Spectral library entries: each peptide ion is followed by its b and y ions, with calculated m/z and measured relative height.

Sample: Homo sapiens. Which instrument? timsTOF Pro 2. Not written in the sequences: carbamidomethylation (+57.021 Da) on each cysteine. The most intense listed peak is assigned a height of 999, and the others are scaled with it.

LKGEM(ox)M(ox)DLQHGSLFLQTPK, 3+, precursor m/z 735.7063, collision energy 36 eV
242.186: 255 b2
345.213: 48 y3
419.178: 999 b7++
473.272: 337 y4
564.314: 523 y10++
575.286: 320 b5
586.356: 822 y5
608.278: 454 b10++
628.343: 558 y11++
684.885: 394 y12++
733.424: 454 y6
736.847: 506 b13++
742.399: 497 y13++
810.381: 640 b14++
837.348: 385 b7
930.953: 420 b16++
933.540: 376 y8
982.466: 506 y17++
990.562: 268 y9
1127.621: 164 y10

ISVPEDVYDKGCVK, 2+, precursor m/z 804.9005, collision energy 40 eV
201.123: 662 b2
463.233: 999 y4
526.287: 625 b5
591.328: 682 y5
706.355: 748 y6
740.383: 366 b7
869.419: 732 y7
968.487: 345 y8
1018.473: 312 b9
1083.514: 214 y9
1212.557: 374 y10
1309.609: 621 y11

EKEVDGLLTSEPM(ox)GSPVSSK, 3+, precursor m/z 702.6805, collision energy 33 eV
321.177: 148 y3
453.223: 999 y9++
486.256: 169 b4
493.264: 165 b9++
517.298: 135 y5
517.745: 142 y10++
561.261: 165 y11++
601.283: 69 b5
601.301: 119 b11++
604.330: 99 y6
611.785: 71 y12++
649.827: 112 b12++
661.352: 123 y7
668.327: 100 y13++
753.379: 151 y15++
771.388: 103 b7
808.387: 72 y8
884.472: 93 b8
905.440: 381 y9
985.520: 93 b9
1034.482: 59 y10
1072.552: 74 b10
1121.514: 118 y11
1201.595: 73 b11

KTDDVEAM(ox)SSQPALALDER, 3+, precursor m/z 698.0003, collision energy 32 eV
419.188: 594 y3
442.745: 883 y8++
453.697: 999 b8++
497.213: 589 b9++
532.273: 270 y4
540.729: 613 b10++
603.310: 386 y5
604.759: 874 b11++
688.315: 372 b6
688.804: 285 b13++
716.394: 439 y6
759.352: 531 b7
767.364: 454 y14++
780.864: 893 b15++
787.431: 425 y7
884.484: 338 y8
906.387: 198 b8
1012.542: 420 y9
1080.451: 232 b10
1208.510: 545 b11